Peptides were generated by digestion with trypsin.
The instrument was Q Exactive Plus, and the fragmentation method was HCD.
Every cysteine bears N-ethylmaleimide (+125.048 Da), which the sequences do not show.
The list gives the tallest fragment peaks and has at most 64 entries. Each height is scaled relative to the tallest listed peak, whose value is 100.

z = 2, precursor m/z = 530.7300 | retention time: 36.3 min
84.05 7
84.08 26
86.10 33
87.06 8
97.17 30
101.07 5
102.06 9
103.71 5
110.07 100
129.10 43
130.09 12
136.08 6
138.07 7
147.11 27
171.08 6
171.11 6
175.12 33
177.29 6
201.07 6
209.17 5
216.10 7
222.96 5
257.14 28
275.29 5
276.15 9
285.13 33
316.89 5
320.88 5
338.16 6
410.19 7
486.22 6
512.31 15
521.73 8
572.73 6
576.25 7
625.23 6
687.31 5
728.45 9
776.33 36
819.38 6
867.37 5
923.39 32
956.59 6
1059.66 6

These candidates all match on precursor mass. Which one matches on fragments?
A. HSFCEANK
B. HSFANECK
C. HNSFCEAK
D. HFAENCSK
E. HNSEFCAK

Option D: HFAENCSK. Matched ions (b and y): 2 for A, 2 for B, 3 for C, 5 for D and 2 for E.

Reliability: confident
Fragment ions:
immonium E-18: 84.05
immonium K-17: 84.08
immonium N: 87.06
immonium E: 102.06
immonium H: 110.07
y1-18: 129.10
y1-17: 130.09
y1: 147.11
a2: 257.14
b2: 285.13
b3-18: 338.16
precursor-18^2+: 521.73
y4: 576.25
y6: 776.33
y7: 923.39